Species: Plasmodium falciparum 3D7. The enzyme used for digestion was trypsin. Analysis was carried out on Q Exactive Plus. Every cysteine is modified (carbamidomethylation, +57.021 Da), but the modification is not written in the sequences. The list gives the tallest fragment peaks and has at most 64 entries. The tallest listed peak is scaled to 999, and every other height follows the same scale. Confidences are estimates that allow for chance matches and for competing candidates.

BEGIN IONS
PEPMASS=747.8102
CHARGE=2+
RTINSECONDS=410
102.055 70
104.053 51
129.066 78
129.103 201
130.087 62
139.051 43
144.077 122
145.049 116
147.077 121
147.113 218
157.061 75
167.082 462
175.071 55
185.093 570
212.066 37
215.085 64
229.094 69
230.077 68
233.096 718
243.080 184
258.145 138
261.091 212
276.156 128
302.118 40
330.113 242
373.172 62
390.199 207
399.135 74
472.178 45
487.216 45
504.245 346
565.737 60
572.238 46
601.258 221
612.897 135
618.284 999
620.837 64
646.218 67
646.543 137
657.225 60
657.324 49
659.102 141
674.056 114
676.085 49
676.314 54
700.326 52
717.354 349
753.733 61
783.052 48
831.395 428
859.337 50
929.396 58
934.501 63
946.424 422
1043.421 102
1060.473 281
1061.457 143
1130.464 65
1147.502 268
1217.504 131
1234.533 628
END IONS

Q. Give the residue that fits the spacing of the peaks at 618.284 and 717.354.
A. The residue matching the gap of 99.070 is valine (V), residue mass 99.068.

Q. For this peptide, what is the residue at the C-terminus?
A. That is lysine (K).

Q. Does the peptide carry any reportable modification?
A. None to report.

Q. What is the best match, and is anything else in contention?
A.
#1 EMSSNDNVNNNEK 0.99

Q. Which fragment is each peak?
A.
| m/z | ion |
|---|---|
| 102.055 | a1 |
| 104.053 | immonium M |
| 129.103 | y1-H2O |
| 130.087 | y1-NH3 |
| 147.077 | int. SS-CO |
| 147.113 | y1 |
| 157.061 | int. SS-H2O |
| 175.071 | int. SS |
| 229.094 | int. NN |
| 230.077 | int. ND |
| 233.096 | a2 |
| 243.080 | b2-H2O |
| 258.145 | y2-H2O |
| 261.091 | b2 |
| 276.156 | y2 |
| 330.113 | b3-H2O |
| 373.172 | y3-NH3 |
| 390.199 | y3 |
| 472.178 | int. NNNE |
| 487.216 | y4-NH3 |
| 504.245 | y4 |
| 565.737 | y10-NH3^2 |
| 601.258 | y5-NH3 |
| 618.284 | y5 |
| 646.218 | b6-H2O |
| 700.326 | y6-NH3 |
| 717.354 | y6 |
| 831.395 | y7 |
| 929.396 | y8-NH3 |
| 946.424 | y8 |
| 1060.473 | y9 |
| 1130.464 | y10-NH3 |
| 1147.502 | y10 |
| 1217.504 | y11-NH3 |
| 1234.533 | y11 |

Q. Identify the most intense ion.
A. The signal at m/z 618.284 corresponds to y5, namely the last 5 residues (NNNEK), charge 1+.